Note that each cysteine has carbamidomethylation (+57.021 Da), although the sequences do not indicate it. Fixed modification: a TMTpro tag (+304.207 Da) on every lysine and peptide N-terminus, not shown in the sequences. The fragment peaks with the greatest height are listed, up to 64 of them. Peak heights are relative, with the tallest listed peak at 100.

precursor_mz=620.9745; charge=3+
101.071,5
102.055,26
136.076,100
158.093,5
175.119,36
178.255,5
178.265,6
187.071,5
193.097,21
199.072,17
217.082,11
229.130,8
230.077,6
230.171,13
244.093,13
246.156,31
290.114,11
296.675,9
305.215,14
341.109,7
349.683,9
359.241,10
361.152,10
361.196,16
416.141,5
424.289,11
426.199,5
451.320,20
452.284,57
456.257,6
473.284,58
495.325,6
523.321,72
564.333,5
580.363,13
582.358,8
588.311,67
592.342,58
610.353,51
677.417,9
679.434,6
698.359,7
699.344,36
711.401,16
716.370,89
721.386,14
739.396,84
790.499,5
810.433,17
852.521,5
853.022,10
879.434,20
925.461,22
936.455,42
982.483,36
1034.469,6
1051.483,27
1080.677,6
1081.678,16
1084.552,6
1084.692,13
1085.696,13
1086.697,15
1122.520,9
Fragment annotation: 175.119: y1, 246.156: y2, 359.241: y3, 473.284: y4, 588.311: y5, 716.370: y6, 879.434: y7, 936.455: y8, 1051.483: y9, 1122.520: y10, 452.284: b1, 523.321: b2, 610.353: b3, 739.396: b4, 810.433: b5, 925.461: b6, 982.483: b7, 158.093: y1-NH3, 229.130: y2-NH3, 456.257: y4-NH3, 698.359: y6-H2O, 699.344: y6-NH3, 349.683: y6-H2O++, 592.342: b3-H2O, 721.386: b4-H2O, 424.289: a1, 495.325: a2, 582.358: a3, 711.401: a4, 187.071: int AN(+0.98), 199.072: int SE-H2O, 217.082: int SE, 230.077: int DN, 244.093: int QD, 101.071: immonium Q, 102.055: immonium E, 136.076: immonium Y, 305.215: cleaved tag
Best hit: FASEAN(+0.98)GYQDNIAR
Match confidence: 0.99
Alternative assignments: none in contention
Molecular formula: C74[13C]7H122N20[15N]2O28 | Protein: Desmin (Des, P31001) | Protein positions: 355-368 | Neutral mass: 1859.902 Da | Stretches of unproven order: none

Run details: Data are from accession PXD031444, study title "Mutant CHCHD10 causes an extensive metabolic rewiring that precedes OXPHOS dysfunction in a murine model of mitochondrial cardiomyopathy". Biological source: Mus musculus. The sample: material: heart. The peptides result from digestion with trypsin. MS2 spectra: HCD, acquired on Orbitrap Fusion Lumos.